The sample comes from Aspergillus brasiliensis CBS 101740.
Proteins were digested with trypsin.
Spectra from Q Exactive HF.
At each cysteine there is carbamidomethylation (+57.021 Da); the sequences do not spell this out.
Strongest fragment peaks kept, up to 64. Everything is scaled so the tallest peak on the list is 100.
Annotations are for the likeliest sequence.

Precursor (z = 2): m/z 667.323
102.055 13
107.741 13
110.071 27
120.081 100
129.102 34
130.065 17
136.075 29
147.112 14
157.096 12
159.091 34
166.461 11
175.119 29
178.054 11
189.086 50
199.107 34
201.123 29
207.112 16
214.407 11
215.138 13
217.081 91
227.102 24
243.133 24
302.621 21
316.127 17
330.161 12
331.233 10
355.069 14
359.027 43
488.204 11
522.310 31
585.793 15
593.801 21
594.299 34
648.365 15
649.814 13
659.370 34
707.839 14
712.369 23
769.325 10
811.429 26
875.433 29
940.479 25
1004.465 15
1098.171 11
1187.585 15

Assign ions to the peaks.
{"102.055": "imm E", "129.102": "y1-H2O", "136.075": "imm Y", "147.112": "y1", "189.086": "a2", "201.123": "y2-NH3", "217.081": "b2", "330.161": "b3", "331.233": "y3", "712.369": "y6", "811.429": "y7-CH4SO", "875.433": "y7", "940.479": "y8-CH4SO", "1004.465": "y8"}

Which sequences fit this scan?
{"SELEYYAM(ox)LAK": "99%"}

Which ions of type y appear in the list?
y1, y3, y6, y7 and y8.

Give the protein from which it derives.
Ribosomal protein eL8/eL30/eS12/Gadd45 domain-containing protein (ASPBRDRAFT_186548, A0A1L9U6N6), residues 56 to 66.

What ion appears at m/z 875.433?
m/z 875.433: y7, the last 7 residues (YYAMLAK), charge 1+.

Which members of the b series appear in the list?
b2 and b3.